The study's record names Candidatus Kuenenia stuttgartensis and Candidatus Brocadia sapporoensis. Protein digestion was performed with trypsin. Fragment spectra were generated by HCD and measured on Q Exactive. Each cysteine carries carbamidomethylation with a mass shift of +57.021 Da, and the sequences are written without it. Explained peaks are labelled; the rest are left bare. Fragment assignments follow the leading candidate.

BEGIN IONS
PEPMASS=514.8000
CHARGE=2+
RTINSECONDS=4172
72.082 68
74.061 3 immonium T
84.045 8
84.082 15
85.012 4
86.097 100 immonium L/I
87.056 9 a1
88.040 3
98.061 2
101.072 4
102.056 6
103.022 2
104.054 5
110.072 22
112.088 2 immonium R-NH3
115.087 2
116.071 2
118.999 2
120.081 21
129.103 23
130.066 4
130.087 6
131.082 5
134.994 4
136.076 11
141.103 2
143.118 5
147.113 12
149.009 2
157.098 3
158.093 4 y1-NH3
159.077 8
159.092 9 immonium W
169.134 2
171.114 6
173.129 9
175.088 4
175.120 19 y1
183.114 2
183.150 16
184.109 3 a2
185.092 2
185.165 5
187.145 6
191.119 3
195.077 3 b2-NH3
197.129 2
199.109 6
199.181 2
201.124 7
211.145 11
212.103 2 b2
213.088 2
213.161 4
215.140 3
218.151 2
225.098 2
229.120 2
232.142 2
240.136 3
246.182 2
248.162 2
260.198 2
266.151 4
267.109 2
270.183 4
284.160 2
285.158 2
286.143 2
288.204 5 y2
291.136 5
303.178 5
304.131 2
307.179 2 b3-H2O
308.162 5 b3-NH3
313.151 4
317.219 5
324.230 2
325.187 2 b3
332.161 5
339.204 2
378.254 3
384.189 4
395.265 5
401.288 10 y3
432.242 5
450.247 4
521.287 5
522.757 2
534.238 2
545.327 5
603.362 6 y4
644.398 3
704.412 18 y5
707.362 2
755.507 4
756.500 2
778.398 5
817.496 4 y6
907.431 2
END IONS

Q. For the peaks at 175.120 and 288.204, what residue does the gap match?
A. The interval measures 113.084 and matches leucine or isoleucine (L/I), residue mass 113.084.

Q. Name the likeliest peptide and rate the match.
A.
1) NPITW[Oxidation]LIR [highly likely, 90%]

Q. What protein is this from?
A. Nitrite oxidoreductase subunit B (narH, Q1PZD5, Kuenenia stuttgartiensis), residues 278 to 285.

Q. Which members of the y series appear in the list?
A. y1, y2, y3, y4, y5 and y6.

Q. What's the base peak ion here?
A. m/z 86.097 is due to immonium L/I, that is, the immonium ion of leucine or isoleucine.

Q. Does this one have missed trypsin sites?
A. Count: 0.